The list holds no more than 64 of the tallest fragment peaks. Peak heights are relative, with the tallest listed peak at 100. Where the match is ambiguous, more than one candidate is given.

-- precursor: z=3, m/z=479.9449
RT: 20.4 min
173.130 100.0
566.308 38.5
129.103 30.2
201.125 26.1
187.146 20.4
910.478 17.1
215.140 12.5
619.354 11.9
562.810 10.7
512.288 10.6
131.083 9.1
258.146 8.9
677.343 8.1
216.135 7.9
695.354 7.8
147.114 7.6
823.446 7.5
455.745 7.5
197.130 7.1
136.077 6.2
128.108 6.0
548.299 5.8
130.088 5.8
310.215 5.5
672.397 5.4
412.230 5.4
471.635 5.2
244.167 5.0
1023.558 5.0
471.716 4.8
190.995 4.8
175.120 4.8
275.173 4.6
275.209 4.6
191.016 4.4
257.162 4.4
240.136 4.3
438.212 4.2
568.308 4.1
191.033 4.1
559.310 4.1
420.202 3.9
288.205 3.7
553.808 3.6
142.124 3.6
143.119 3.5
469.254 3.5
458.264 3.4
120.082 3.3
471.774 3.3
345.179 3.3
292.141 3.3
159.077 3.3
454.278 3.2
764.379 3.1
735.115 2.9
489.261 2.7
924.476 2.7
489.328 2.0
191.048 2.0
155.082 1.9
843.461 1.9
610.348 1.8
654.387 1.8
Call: SILTLSKEPGHQK
Confidence: 0.99
PTMs: none; Molecular formula: C63H108N18O20; Matched intensity: 74%; Bonds covered: 11 of 12; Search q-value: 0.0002; Source protein: Structure-specific endonuclease subunit SLX4 (SLX4, Q8IY92); Observed mass: 1436.813 Da; Residues whose order the peaks leave open: S1-I2
Fragment ions: 173.130 = a2 | 566.308 = y5 | 129.103 = y1-H2O | 201.125 = b2 | 187.146 = int. LT-CO | 910.478 = y8 | 215.140 = int. LT | 619.354 = y11(2+) | 562.810 = y10(2+) | 512.288 = y9(2+) | 258.146 = y2-NH3 | 677.343 = y6-H2O | 216.135 = int. SK | 695.354 = y6 | 147.114 = y1 | 823.446 = y7 | 455.745 = y8(2+) | 197.130 = int. LT-H2O | 130.088 = y1-NH3 | 412.230 = y3 | 1023.558 = y9 | 275.173 = y2 | 257.162 = y2-H2O | 420.202 = int. PGHQ | 553.808 = y10-H2O(2+) | 469.254 = y4 | 458.264 = int. LSKE | 345.179 = int. SKE | 292.141 = int. PGH | 155.082 = int. PG | 610.348 = y11-H2O(2+)

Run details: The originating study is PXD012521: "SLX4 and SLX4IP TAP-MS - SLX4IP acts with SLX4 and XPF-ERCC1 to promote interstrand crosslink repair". In terms of species, the sample is from Homo sapiens. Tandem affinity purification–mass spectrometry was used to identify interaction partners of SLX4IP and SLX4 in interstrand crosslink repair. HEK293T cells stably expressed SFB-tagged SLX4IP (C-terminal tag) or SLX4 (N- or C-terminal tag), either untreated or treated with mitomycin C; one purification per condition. Sample conditions: strain: HEK293T; material: cells; treatment: untreated; extract: tandem affinity purification (streptavidin and S-protein beads). Proteins were subjected to digestion with trypsin. For these measurements the instrument was Q Exactive and fragmentation was done by HCD.